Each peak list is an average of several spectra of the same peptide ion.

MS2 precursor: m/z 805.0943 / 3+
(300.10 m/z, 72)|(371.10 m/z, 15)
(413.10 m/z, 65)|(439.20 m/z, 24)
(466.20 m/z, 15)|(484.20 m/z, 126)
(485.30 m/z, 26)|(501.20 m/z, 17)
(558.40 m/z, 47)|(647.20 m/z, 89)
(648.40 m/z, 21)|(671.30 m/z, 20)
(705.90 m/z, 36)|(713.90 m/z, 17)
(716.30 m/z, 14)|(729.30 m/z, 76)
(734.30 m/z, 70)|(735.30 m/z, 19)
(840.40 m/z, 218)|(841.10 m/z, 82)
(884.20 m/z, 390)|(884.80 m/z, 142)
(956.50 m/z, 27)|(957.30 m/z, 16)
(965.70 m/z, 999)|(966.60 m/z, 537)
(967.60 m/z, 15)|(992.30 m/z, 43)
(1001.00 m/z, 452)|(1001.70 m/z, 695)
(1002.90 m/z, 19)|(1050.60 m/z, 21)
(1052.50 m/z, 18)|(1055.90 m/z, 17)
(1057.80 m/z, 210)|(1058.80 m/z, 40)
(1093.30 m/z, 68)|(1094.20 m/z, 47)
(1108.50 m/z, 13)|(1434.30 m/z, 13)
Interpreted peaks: {"y18^2": 965.70, "y19^2": 1001.00, "y17^2": 884.20, "y16^2": 840.40, "y20^2": 1057.80, "b5": 484.20, "b6": 647.20, "y6": 729.30, "b3": 300.10, "b7": 734.30, "y21^2": 1093.30, "b4": 413.10, "y18-H2O^2": 956.50, "b5 13C": 485.30, "b7 13C": 735.30}
Best match: DLALAYSPGVAAPCLEIEKDPLK 90%
Elemental formula: C109H177N25O34S; Calculated monoisotopic mass: 2412.2610 Da; Explained intensity: 60%; Bond coverage: 7 of 22; Protein: NADP-dependent malic enzyme (maeB, P76558); Order not shown by the fragments: D1-L2, P8-I17, E18-K23

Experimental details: Sample origin: Escherichia coli. Fragmentation = CID. Fragment masses are of low resolution, good to about 0.5 m/z.